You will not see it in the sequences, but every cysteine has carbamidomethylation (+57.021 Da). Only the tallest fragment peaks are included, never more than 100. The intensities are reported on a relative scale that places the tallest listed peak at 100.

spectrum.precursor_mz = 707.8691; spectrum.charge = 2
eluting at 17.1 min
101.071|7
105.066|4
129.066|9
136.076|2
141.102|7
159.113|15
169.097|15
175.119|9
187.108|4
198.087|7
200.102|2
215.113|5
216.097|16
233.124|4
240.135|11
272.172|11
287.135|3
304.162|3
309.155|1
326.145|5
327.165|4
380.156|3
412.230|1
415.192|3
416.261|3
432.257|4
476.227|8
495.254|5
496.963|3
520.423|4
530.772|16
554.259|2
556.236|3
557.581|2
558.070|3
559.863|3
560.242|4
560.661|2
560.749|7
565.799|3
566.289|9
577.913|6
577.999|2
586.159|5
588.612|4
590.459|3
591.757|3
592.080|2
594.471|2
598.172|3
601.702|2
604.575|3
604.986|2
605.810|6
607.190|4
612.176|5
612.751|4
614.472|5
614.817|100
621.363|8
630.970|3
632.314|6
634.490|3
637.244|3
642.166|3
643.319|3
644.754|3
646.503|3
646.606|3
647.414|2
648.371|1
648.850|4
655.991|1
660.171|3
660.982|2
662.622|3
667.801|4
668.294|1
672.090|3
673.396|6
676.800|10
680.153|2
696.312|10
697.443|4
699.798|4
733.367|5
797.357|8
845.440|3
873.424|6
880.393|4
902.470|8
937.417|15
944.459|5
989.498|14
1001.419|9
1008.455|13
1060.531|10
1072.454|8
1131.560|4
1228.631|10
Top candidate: SVPAASGGDKEAVAR
How sure: 99%
Runners-up: none close
Modifications: none; Mass error: +1.7 ppm; Share of listed intensity explained: 45%; Bonds covered: 9 of 14; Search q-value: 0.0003; Source protein: Neurabin-2 (Ppp1r9b, Q6R891); Location: 154-168; Species: Mus musculus; Neutral mass: 1413.724 Da; Stretches of unproven order: S1-V2, G8-D9, K10-E11, A12-A14
Labelled peaks: 159.113 [a2], 169.097 [b2-H2O], 175.119 [y1], 187.108 [b2], 198.087 [int ASG-H2O], 216.097 [int ASG], 240.135 [int PAA], 287.135 [int AASG], 327.165 [int PAAS], 416.261 [y4], 495.254 [y10++], 530.772 [y11++], 566.289 [y12++], 605.810 [y13-H2O++], 614.817 [y13++], 673.396 [y6], 845.440 [y8], 902.470 [y9], 989.498 [y10], 1060.531 [y11], 1131.560 [y12], 1228.631 [y13]

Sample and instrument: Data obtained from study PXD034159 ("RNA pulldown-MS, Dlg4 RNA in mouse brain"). The sample comes from Mus musculus. Conditions of this sample: material: brain lysate; extract: RNA pulldown eluate (biotin elution). Proteins were proteolysed with trypsin. Instrument: Q Exactive HF.